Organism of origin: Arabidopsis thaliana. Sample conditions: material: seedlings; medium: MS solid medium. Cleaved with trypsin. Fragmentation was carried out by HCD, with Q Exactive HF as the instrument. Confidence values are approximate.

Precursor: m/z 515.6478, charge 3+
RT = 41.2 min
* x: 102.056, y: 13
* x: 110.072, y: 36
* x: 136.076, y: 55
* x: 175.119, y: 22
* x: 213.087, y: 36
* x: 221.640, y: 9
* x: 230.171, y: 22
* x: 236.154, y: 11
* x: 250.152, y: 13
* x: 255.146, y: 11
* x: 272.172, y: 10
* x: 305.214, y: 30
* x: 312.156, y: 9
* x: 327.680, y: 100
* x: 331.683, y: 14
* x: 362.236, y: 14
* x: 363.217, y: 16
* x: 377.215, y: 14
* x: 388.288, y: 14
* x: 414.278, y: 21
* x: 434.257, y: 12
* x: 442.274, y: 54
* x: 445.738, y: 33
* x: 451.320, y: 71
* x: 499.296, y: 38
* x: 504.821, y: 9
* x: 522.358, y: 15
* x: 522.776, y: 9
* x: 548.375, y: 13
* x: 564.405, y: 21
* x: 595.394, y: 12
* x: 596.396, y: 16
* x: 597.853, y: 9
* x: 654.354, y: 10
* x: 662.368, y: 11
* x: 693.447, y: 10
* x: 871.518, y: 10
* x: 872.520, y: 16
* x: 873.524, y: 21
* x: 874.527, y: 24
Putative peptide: [+304.2071]-HPDVVEIK[+304.2071]
Match confidence: high
Mods: a TMTpro tag on the N-terminus and a TMTpro tag on K8 | Formula: C58[13C]14H119N13[15N]4O19 | Theoretical neutral mass: 1543.9219 Da | Error: -0.2 ppm | Share of listed intensity explained: 45% | Bond coverage: 6 of 7 | Observed mass: 1543.922 Da | Order not shown by the fragments: P2-D3
Fragment assignments: 102.056 [immonium E] | 110.072 [immonium H] | 221.640 [b1^2] | 305.214 [whole tag] | 312.156 [PDV internal] | 327.680 [b3^2] | 377.215 [b4^2] | 414.278 [a1] | 442.274 [b1] | 451.320 [y1] | 564.405 [y2] | 654.354 [b3] | 693.447 [y3]